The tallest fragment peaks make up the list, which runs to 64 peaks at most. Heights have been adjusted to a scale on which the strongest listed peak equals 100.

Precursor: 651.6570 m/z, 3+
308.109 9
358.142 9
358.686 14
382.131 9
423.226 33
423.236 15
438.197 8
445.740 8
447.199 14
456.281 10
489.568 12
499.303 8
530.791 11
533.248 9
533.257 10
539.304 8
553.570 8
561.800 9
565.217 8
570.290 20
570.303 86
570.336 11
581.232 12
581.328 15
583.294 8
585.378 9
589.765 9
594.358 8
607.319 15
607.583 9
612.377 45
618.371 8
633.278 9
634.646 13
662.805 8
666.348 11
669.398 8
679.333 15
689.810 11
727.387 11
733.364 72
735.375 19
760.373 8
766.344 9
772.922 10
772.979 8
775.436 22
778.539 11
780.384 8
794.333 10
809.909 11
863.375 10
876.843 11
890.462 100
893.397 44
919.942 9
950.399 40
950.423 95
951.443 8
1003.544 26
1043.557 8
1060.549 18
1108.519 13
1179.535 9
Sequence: KAADLLYDLGC(+57.02)YFTFR
Estimated probability: 0.99
Mods: carbamidomethylation on C11
Elemental formula: C91H133N21O25S
Calculated monoisotopic mass: 1951.9502 Da
Intensity explained: 52%
Backbone bonds with an ion: 8 of 15
Source protein: Phospholipase (D1632_14370, A0A3M7LBD1)
Location: 175-190
Order not shown by the fragments: K1-L6, T14-R16
Peak labels: 423.236 y3, 438.197 y6-H2O 2+, 445.740 b8 2+, 447.199 y6 2+, 530.791 b10 2+, 570.303 y4, 589.765 y9 2+, 594.358 b6-H2O, 612.377 b6, 733.364 y5, 775.436 b7, 890.462 b8, 893.397 y6, 950.423 y7, 1003.544 b9, 1043.557 b10-NH3, 1060.549 b10

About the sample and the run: Source species: Chryseobacterium nematophagum. The digestion used trypsin. Instrument of acquisition: timsTOF HT.